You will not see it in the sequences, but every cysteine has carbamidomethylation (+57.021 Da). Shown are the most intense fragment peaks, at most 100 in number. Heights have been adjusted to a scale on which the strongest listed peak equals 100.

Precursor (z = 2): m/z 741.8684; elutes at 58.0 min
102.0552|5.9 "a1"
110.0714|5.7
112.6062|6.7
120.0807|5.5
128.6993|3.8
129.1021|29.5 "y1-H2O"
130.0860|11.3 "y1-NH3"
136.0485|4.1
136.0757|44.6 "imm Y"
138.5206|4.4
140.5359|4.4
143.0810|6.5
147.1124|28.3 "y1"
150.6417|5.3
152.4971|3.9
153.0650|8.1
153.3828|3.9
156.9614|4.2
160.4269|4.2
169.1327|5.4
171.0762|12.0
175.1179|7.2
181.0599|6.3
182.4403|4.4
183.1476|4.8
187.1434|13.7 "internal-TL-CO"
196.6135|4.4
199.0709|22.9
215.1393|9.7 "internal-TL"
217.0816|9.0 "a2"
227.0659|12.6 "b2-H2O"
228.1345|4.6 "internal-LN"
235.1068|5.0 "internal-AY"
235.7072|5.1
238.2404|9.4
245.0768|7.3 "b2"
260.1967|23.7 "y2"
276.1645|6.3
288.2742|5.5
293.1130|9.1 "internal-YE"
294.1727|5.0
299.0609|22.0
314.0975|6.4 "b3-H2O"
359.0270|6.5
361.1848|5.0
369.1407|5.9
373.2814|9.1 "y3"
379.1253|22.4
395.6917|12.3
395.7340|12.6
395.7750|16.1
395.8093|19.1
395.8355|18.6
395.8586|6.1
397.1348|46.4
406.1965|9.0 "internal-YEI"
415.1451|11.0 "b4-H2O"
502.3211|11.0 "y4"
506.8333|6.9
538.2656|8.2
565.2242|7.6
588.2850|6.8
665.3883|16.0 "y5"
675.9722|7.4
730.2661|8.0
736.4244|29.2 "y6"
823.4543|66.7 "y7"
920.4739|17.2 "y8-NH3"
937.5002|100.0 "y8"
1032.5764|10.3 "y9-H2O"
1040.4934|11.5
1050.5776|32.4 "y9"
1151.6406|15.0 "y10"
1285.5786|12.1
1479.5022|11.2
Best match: EDSTLNSAYEILK (99%)
PTMs: none; Chemical formula: C64H103N15O25; Error: -1.8 ppm; Matched intensity: 55%; Cleavages seen: 11 of 12; Measured neutral mass: 1481.722 Da

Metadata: Taxonomy: Schistosoma mansoni. Sample conditions: material: esophageal fragment of adult worm; time: adult, 45 days after mouse infection. The protease used was trypsin. Instrument = Q Exactive HF.